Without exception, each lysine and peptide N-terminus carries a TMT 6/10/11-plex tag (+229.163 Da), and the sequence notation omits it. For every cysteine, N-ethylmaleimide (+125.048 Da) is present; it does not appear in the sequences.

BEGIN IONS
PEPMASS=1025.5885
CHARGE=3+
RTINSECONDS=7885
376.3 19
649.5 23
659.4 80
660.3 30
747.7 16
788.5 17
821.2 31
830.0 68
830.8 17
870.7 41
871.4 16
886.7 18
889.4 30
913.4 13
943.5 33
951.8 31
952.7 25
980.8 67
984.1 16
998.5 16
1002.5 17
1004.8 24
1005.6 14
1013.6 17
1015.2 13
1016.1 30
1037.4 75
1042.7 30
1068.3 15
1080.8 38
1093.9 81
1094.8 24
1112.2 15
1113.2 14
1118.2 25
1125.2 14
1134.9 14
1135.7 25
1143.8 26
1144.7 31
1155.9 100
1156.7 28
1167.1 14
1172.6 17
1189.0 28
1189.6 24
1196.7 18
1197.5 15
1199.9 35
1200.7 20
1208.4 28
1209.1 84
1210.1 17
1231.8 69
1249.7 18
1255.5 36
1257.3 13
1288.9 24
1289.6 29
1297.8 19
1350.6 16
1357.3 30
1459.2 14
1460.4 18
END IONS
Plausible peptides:
1. TFVFSEKPVFVYGLLTEPGEK - very high
Modified residues: only the fixed ones
Chemical formula: C139[13C]12H231N26[15N]3O38
Calculated mass: 3073.7348 Da
Precursor mass error: +2.9 ppm
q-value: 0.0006
Protein match: Sortilin-related receptor (Sorl1, O88307)
Position in protein: 573-593
Protein's organism: Mus musculus
Measured neutral mass: 3073.744 Da
Stretches of unproven order: T1-V3, F4-E6, P8-V9, G19-E20
Peak identities:
376.3 → y1
649.5 → b7(2+)
659.4 → y4
660.3 → y4 isotope
747.7 → b9(2+)
788.5 → y5
821.2 → b10(2+)
870.7 → b11(2+)
871.4 → y6-H2O
889.4 → y6
951.8 → b12(2+)
980.8 → b13(2+)
1002.5 → y7
1037.4 → b14(2+)
1068.3 → y15(2+)
1093.9 → b15(2+)
1172.6 → y9
1199.9 → b17-H2O(2+)
1209.1 → b17(2+)
1249.7 → y18(2+)
1257.3 → b18(2+)
1297.8 → b7
1350.6 → b20(2+)

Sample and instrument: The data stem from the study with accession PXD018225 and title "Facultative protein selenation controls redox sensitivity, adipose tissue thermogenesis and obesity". Origin (species): Mus musculus. Cleaved with trypsin. MS instrument: LTQ Orbitrap Velos | fragmentation: CID. Low-resolution MS/MS; allow 0.5 m/z on fragment masses.